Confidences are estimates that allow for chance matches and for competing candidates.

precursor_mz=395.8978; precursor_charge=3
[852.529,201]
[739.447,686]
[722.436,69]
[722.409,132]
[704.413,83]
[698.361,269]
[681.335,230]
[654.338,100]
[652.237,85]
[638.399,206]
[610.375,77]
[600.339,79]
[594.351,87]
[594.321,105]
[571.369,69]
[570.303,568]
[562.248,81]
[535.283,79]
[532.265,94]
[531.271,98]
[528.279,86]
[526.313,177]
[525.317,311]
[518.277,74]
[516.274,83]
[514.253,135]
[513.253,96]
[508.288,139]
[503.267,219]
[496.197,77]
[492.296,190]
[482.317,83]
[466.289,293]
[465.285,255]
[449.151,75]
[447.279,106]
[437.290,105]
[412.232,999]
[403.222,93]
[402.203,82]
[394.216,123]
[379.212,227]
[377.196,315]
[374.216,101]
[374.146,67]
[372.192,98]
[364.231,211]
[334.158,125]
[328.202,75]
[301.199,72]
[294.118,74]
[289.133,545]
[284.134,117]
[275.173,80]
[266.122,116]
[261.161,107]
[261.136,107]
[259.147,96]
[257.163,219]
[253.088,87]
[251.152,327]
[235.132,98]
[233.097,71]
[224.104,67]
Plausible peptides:
1. WFLTLIHQK	high, 99%
Modified residues: none; Cleavages seen: 6 of 8; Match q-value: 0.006; Observed mass: 1184.672 Da; Order not shown by the fragments: W1-F2, Q8-K9
Annotation: 275.173 y2+; 412.232 y3+; 525.317 y4+; 638.399 y5+; 739.447 y6+; 852.529 y7+; 334.158 b2+; 257.163 y2-H2O+; 508.288 y4-NH3+; 722.409 y6-NH3+; 379.212 internal IHQ; 465.285 internal TLIH; 492.296 internal LIHQ

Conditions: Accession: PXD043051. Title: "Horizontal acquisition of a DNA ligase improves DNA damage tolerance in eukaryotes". The sample is from Adineta vaga. The sample: material: whole animal soluble protein extract. Digestion enzyme: trypsin. Mass spectrometer: timsTOF Pro.